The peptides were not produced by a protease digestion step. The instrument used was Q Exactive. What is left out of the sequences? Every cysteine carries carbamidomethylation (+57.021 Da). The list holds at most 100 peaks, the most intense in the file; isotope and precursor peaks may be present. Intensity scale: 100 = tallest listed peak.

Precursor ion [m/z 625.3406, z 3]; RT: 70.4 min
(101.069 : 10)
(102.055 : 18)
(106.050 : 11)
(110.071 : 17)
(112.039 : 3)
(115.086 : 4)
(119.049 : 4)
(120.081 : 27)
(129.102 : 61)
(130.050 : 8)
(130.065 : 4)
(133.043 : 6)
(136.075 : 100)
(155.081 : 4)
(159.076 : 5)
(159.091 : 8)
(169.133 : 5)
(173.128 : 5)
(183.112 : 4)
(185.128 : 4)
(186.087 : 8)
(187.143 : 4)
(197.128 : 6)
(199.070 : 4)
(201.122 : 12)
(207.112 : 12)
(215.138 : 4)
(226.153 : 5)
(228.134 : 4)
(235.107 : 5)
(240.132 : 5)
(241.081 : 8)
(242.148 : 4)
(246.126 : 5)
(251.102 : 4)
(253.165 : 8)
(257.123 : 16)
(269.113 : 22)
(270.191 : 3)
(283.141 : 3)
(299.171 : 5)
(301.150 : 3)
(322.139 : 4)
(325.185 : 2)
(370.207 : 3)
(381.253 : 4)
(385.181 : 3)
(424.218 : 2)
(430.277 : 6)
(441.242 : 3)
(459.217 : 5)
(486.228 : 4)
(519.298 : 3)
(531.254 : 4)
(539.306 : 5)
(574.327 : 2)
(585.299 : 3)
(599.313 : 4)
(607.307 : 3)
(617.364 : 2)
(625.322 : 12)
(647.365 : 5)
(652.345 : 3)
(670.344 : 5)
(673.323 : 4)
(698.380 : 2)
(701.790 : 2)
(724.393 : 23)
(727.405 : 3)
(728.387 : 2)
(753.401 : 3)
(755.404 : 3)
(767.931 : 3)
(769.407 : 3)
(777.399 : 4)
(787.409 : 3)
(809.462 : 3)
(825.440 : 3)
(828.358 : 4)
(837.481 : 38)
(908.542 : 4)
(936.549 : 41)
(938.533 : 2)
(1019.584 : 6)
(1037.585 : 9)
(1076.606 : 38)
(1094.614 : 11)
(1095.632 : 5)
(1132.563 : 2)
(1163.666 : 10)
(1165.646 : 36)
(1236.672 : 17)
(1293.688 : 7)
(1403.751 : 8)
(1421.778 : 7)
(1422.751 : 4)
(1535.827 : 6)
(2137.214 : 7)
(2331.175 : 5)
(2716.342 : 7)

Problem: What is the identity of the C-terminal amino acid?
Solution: Serine, S.

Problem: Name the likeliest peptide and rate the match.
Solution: [+42.0106]-SEPIRVLVTGAAGQIAYS
Match confidence: very high

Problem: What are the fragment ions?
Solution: 102.055 (a1); 106.050 (y1); 130.050 (b1); 136.075 (Imm-Y); 159.076 (int(TG)); 173.128 (int(VT-28)); 183.112 (int(VT-18)); 185.128 (int(IA)); 186.087 (int(GQ)); 201.122 (int(VT)); 207.112 (int(AY-28)); 235.107 (int(AY)); 241.081 (b2-18); 242.148 (int(QI)); 251.102 (y2-18); 257.123 (int(AGQ)); 269.113 (y2); 270.191 (int(IR)); 299.171 (int(GQI)); 301.150 (int(TGAA)); 322.139 (y3-18); 370.207 (int(AGQI)); 519.298 (b9^2); 539.306 (b10-17^2); 574.327 (b11-18^2); 607.307 (b5-18); 647.365 (b13^2); 724.393 (b6); 767.931 (b15^2); 837.481 (b7); 936.549 (b8); 1019.584 (b9-18); 1037.585 (b9); 1076.606 (b10-18); 1094.614 (b10); 1165.646 (b11); 1236.672 (b12); 1293.688 (b13); 1403.751 (b14-18); 1421.778 (b14)

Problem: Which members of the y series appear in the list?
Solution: y1 and y2.

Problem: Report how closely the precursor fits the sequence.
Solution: Referenced to the computed m/z of 625.3388, the error is +2.9 ppm.

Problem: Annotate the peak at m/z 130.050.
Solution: For m/z 130.050, the assignment is b1: the first residue (S), charge 1+.

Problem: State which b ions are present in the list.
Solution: b1, b6, b7, b8, b9, b10, b11, b12, b13, b14 and b15.